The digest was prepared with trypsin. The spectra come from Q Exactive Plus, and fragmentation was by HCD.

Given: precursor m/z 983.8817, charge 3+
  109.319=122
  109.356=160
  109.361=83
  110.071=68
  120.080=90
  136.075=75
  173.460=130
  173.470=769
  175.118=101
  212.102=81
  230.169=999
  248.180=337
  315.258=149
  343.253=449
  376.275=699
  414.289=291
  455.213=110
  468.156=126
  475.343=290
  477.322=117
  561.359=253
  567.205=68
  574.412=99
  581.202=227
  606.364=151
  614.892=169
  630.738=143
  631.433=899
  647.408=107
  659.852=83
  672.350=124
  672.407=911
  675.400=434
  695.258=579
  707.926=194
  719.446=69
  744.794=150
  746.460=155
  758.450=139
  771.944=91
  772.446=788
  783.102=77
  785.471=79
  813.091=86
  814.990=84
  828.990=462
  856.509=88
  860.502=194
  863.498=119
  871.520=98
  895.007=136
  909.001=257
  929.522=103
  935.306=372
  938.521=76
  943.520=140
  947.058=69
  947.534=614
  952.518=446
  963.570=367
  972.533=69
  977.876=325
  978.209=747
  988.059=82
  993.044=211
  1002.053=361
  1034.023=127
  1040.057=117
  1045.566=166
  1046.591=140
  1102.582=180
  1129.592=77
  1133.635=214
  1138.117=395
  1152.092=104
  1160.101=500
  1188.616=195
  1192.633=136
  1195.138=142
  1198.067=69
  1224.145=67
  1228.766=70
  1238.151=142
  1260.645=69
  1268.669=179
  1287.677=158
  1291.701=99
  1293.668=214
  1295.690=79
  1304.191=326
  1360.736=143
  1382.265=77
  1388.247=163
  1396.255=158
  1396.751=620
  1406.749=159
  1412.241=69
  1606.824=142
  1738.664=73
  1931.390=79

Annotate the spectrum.
376.275 → y1 +K[+229.1629]
475.343 → y2 +V
574.412 → y3 +V
631.433 → y4 +G
746.460 → y5 +D
860.502 → y6 +N
947.534 → y7 +S
1046.591 → y8 +V
1133.635 → y9 +S
1293.668 → y10 +C[+57.0215]
1406.749 → y11 +L
1606.824 → y13 +AE
1040.057 → y15++ +K[+229.1629]D
1138.117 → y17++ +PV
1195.138 → y18++ +N
1268.669 → y19++ +F
1304.191 → y20++ +A
343.253 → b1 +[+229.1629]-I
414.289 → b2 +A
561.359 → b3 +F
675.400 → b4 +N
772.446 → b5 +P
871.520 → b6 +V
1228.766 → b7 +K[+229.1629]
614.892 → b7++
672.407 → b8++ +D
707.926 → b9++ +A
828.990 → b11++ +EL
909.001 → b12++ +C[+57.0215]
952.518 → b13++ +S
1002.053 → b14++ +V
1045.566 → b15++ +S
1102.582 → b16++ +N
1160.101 → b17++ +D
1188.616 → b18++ +G
1238.151 → b19++ +V
1287.677 → b20++ +V
929.522 → y7-H2O
1129.592 → y17-NH3++
1295.690 → y20-NH3++
943.520 → b13-H2O++
993.044 → b14-H2O++
315.258 → a1
647.408 → a4
977.876 → p-H2O+++
978.209 → p-NH3+++
212.102 → internal NP
120.080 → immonium F
230.169 → whole tag

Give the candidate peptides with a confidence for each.
[+229.1629]-IAFNPVK[+229.1629]DAELC[+57.0215]SVSNDGVVK[+229.1629] 99%

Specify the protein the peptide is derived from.
WD40 repeat-containing protein (CTHT_0010010, G0S0H2, Chaetomium thermophilum), residues 89 to 109.

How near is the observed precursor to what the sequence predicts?
m/z (calc) = 983.8823; error = -0.6 ppm.

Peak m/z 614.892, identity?
m/z 614.892: b7++, the first 7 residues (IAFNPVK), charge 2+.